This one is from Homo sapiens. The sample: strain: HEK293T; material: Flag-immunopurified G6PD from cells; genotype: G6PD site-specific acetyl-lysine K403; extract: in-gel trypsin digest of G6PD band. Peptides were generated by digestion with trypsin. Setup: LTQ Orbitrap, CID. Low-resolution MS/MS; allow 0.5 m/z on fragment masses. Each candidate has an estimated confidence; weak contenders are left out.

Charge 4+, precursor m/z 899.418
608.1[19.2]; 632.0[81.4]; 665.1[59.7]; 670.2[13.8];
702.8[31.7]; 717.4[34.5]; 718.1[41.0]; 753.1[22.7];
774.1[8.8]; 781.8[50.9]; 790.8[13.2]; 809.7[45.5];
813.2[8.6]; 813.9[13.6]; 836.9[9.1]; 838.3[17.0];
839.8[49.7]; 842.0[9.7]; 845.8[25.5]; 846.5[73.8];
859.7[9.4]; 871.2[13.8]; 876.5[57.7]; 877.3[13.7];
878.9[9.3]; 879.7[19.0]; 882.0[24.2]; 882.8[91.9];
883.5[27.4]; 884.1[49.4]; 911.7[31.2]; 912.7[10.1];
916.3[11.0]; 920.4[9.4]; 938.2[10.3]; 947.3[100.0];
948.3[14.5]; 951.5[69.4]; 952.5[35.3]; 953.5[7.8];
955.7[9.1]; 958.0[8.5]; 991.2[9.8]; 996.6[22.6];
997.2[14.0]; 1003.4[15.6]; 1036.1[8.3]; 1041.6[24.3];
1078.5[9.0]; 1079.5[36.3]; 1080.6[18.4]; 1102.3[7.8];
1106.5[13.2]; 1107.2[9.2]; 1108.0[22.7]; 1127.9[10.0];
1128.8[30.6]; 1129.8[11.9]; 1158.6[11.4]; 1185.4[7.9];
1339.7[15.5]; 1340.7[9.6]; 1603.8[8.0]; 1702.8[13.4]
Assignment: DVMQNHLLQM[+15.9949]LC[+47.9847]LVAMEKPASTNSDDVRDEK (good)
Modifications: oxidation on M10 and trioxidation on C12; Elemental formula: C146H244N42O55S4; Explained intensity: 51%; Source protein: Glucose-6-phosphate 1-dehydrogenase (G6PD, P11413); Taxon: Homo sapiens; Precursor neutral mass: 3593.643 Da; Residues the ladder does not order: D1-V2, M3-N5, H6-L7, E17-K18, P19-S24, D25-K31
What each peak is: 947.3: y17^2, 632.0: y17^3, 951.5: b8, 665.1: y18^3, 876.5: y7, 839.8: y22^3, 1079.5: b9, 952.5: b8 M+1, 717.4: y13^2, 702.8: y19^3, 911.7: y16^2, 1128.8: y20^2, 845.8: y15^2, 996.6: y18^2, 608.1: y16^3, 1080.6: b9 M+1, 838.3: b7, 1003.4: y26^3, 1339.7: b11, 877.3: y7 M+1, 1702.8: b14, 1127.9: y29^3, 1340.7: b11 M+1, 1603.8: b13, 1185.4: y21^2